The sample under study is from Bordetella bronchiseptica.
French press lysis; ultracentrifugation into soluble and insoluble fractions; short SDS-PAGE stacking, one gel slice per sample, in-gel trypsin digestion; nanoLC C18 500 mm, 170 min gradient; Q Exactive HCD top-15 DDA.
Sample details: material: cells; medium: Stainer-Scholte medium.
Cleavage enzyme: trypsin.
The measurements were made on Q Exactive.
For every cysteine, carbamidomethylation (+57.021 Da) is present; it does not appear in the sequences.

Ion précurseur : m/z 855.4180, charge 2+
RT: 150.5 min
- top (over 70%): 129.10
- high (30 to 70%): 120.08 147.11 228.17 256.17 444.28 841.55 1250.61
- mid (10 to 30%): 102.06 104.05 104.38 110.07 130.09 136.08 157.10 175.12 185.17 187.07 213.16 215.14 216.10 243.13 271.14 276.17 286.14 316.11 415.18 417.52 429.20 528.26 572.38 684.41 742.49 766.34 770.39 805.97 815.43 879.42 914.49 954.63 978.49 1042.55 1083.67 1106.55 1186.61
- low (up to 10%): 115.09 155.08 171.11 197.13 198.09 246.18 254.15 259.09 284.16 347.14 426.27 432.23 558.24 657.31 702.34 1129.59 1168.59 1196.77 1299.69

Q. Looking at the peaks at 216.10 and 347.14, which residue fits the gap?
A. They sit 131.04 apart, and that matches methionine (M) (residue mass 131.04).

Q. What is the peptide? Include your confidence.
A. AGSMLGSGAVIVM(ox)DETR
Probability: 0.99

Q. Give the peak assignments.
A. [(102.06, "imm. E"), (104.05, "imm. M"), (175.12, "y1"), (198.09, "b3-18"), (216.10, "b3"), (276.17, "y2"), (347.14, "b4"), (702.34, "y6-64"), (766.34, "y6"), (815.43, "y7-64"), (879.42, "y7"), (914.49, "y8-64"), (978.49, "y8"), (1042.55, "y10-64"), (1106.55, "y10"), (1186.61, "y12-64"), (1250.61, "y12"), (1299.69, "y13-64")]

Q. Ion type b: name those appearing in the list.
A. b3 and b4.

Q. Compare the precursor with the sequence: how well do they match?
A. Calculated m/z 855.4135 implies an error of +5.3 ppm.

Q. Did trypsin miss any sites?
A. The peptide contains none.